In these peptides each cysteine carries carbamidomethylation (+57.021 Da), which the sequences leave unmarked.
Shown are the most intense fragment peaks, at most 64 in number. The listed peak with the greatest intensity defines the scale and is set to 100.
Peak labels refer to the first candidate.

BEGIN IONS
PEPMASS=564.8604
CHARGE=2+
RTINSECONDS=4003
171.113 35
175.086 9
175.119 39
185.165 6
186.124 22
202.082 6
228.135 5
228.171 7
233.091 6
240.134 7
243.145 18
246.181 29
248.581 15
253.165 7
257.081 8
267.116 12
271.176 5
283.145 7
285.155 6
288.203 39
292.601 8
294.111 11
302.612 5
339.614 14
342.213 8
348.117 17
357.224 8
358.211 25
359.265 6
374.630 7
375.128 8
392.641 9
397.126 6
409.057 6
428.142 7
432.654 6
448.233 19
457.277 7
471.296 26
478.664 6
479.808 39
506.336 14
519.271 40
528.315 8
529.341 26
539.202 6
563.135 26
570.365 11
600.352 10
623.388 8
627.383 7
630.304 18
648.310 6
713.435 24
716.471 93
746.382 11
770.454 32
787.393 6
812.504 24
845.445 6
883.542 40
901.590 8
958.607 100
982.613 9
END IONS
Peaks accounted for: y_2 +VK = 246.181; y_3 +L = 359.265; y_4 +F = 506.336; y_6 +PI = 716.471; y_8 +GK = 901.590; y_9 +G = 958.607; y_9 2+ = 479.808; y_10 2+ +V = 529.341; b_2 +AV = 171.113; b_3 +G = 228.135; b_4 +G = 285.155; b_7 +KPI = 623.388; b_8 +F = 770.454; b_9 +L = 883.542; b_10 +V = 982.613; y_2-H2O = 228.171; y_9-NH3 2+ = 471.296; int(GK) = 186.124; int(GGK) = 243.145; int(VGGK) = 342.213; int(PIF) = 358.211; int(PIFLV) = 570.365
Best candidate: AVGGKPIFLVK
Confidence: 99%
Runners-up: nothing close
Mods: none; Mass error: -0.4 ppm; Bond coverage: 9 of 10; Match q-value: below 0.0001; Species: Aquifex aeolicus; Stretches of unproven order: P6-I7

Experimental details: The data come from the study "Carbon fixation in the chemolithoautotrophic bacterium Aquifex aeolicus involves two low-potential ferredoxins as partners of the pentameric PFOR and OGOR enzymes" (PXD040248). The sample originates from Aquifex aeolicus. The sample: strain: VF5; material: cells; medium: SME mineral medium with H2/CO2 and thiosulfate; time: late exponential phase; extract: soluble fraction. Protein cleavage by trypsin. Measured on Q Exactive (HCD).